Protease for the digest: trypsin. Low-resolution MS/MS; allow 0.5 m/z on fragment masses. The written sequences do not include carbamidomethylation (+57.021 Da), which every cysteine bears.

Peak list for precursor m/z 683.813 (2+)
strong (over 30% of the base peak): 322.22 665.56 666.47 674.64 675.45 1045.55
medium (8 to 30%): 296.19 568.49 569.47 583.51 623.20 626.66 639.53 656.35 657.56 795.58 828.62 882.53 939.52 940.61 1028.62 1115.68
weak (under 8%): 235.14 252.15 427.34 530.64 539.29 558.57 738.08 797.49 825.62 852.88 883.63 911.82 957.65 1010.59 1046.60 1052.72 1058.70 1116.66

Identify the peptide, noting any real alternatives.
1) NHGTEFLMDHR[Label:13C(6)15N(4)] (confidence 99%)

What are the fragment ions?
ion	m/z
precursor-H2O++	674.64
y2+	322.22
b9+	1045.55
y7-H2O+	939.52
y9+	1115.68
b9-NH3+	1028.62
y4+	568.49
y7-H2O+ iso1	940.61
y6+	828.62
y8+	1058.70
b2+	252.15
b5+	539.29
y7+	957.65
y9++	558.57
b9+ iso1	1046.60
y9+ iso1	1116.66
b2-NH3+	235.14

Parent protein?
Asparagine--tRNA ligase (asnS, A6QH05), residues 107 to 117.

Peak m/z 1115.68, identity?
m/z 1115.68 is labelled y9+, which refers to the last 9 residues (GTEFLMDHR), charge 1+.

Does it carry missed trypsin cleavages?
No missed cleavages.